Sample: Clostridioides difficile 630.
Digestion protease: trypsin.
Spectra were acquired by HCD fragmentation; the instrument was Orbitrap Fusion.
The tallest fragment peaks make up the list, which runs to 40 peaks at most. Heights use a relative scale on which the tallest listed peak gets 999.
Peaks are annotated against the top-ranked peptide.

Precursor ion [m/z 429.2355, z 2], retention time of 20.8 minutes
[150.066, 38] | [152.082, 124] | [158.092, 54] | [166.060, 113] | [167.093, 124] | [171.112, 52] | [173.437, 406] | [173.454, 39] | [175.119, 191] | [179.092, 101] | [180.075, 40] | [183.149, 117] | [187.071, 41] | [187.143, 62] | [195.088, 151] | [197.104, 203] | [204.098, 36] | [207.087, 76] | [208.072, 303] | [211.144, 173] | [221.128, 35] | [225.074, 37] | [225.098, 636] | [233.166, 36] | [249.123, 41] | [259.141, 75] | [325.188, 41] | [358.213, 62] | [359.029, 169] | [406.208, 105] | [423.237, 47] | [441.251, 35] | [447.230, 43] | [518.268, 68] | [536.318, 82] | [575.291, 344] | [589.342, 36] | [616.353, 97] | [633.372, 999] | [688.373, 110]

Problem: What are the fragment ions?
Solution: y1 +R = 175.119, y3 +FT = 423.237, y4 +L = 536.318, y5 +P = 633.372, b2 +SH = 225.098, y1-NH3 = 158.092, y2-NH3 = 259.141, y3-NH3 = 406.208, b2-H2O = 207.087, a2 = 197.104, int PL-CO = 183.149, int PL = 211.144, int FT-CO = 221.128, int FT = 249.123, int PLF = 358.213

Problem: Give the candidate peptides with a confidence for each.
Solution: SHPLFTR
Confidence: probable, 95%

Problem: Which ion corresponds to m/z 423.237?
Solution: For m/z 423.237, the assignment is y3: the last 3 residues (FTR), charge 1+.

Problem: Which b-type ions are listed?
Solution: b2.

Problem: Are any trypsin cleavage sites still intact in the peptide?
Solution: None.

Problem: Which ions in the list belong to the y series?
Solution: y1, y3, y4 and y5.